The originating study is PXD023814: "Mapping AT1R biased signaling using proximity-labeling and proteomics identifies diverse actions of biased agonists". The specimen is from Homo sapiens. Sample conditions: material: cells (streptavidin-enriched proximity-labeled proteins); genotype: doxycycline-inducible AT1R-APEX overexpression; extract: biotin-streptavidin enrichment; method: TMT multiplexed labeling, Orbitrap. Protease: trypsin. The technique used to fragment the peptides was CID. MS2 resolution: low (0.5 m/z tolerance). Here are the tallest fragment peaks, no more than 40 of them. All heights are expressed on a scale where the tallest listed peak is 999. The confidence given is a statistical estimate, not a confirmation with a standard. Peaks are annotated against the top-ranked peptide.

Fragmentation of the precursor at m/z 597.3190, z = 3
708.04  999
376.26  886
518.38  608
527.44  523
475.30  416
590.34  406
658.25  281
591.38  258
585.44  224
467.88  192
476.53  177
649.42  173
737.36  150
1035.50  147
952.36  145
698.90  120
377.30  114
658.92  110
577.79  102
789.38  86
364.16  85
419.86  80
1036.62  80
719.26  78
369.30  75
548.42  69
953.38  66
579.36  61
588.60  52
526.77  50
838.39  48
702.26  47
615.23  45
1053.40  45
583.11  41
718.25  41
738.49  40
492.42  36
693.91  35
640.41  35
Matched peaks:
y1+	376.26
y2+	475.30
y3+	590.34
y4+	737.36
y4++	369.30
y5+	838.39
y5++	419.86
b3+	615.23
b4+	702.26
b5+	789.38
b6+	952.36
b7+	1053.40
b7++	527.44
b9++	658.25
b10++	708.04
y6-H2O++	492.42
y8-H2O++	579.36
b6-H2O++	467.88
b7-H2O+	1035.50
b7-H2O++	518.38
b9-H2O++	649.42
b10-H2O++	698.90
y1+ isotope	377.30
y4+ isotope	738.49
b6+ isotope	953.38
b7-H2O+ isotope	1036.62
Top candidate: (tmt)-EQQSSYTFDVK(tmt), confident, 99%
Modified residues: a TMT 6/10/11-plex tag on the N-terminus and a TMT 6/10/11-plex tag on K11 | Formula: C74[13C]8H126N16[15N]2O26 | Calculated mass: 1788.9300 Da | Error: +2.9 ppm | Share of listed intensity explained: 81% | Bond coverage: 8 of 10 | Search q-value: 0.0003 | Neutral mass: 1788.935 Da